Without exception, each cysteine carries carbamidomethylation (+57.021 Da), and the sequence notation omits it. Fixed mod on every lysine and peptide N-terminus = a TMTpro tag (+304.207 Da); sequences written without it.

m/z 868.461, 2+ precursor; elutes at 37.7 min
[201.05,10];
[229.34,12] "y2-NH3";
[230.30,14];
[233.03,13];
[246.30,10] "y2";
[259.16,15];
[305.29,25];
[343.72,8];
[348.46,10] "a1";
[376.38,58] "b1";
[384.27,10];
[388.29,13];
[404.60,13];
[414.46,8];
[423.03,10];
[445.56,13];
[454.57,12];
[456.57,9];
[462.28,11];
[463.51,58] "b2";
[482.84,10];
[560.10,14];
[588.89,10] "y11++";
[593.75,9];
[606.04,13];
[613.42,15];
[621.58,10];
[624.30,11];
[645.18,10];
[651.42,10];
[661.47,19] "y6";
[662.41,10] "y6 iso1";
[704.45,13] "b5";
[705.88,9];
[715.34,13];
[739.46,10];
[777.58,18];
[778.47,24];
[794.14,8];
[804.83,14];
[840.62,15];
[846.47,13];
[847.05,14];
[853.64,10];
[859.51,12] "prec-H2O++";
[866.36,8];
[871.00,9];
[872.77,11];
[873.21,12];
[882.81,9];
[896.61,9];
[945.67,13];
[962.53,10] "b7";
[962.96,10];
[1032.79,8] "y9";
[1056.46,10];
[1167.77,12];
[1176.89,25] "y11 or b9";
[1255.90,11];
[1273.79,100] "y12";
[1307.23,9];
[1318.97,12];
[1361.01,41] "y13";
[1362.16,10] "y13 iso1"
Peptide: ASPGSEELTVTNAR (confidence 0.99)
Modified residues: only the fixed ones; Monoisotopic mass: 1734.9073 Da; Intensity explained: 42%; Observed mass: 1734.907 Da; Residues the ladder does not order: G4-S5, T9-N12, A13-R14

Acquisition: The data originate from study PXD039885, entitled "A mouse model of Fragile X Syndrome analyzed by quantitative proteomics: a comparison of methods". Sample origin: Mus musculus. Recorded for this sample: material: cerebellum; tmt mix: wild type and Fmr1 knockout. The proteins were cleaved with trypsin. Measured on Orbitrap Eclipse (HCD). Low-resolution MS/MS; allow 0.5 m/z on fragment masses.